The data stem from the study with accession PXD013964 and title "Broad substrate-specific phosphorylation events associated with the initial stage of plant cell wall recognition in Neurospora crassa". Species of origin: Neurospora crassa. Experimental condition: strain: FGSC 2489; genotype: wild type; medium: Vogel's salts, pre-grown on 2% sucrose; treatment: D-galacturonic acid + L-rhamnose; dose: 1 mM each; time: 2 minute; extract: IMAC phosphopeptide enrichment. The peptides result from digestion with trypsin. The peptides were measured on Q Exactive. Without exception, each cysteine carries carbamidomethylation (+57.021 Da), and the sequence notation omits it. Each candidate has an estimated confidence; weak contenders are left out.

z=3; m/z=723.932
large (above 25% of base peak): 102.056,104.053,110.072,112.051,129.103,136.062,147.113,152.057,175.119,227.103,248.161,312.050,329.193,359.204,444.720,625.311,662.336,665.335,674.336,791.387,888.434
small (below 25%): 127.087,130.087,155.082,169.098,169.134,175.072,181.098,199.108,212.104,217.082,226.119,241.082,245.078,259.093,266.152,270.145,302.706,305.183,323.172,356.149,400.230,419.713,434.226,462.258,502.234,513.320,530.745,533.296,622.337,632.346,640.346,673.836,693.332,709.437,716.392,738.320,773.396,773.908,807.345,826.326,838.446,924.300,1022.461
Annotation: 147.113: y1, 248.161: y2, 305.183: y3, 434.226: y4, 533.296: y5, 662.336: y6, 791.387: y7, 888.434: y8, 444.720: y8 2+, 129.103: y1-H2O, 130.087: y1-NH3, 924.300: b8-H3PO4, 356.149: internal EPE, 102.056: imm. E, 104.053: imm. M
Matches: {"VKS[Phospho]DDDS[Phospho]DMEPEEVEGTK": "99%"}
Mods: phosphorylation on S3 and phosphorylation on S7
Chemical formula: C80H130N20O44P2S
Share of listed intensity explained: 28%
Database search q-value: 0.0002
From protein: SWIB/MDM2 domain-containing protein (NCU02204, Q7S468)
Precursor neutral mass: 2168.774 Da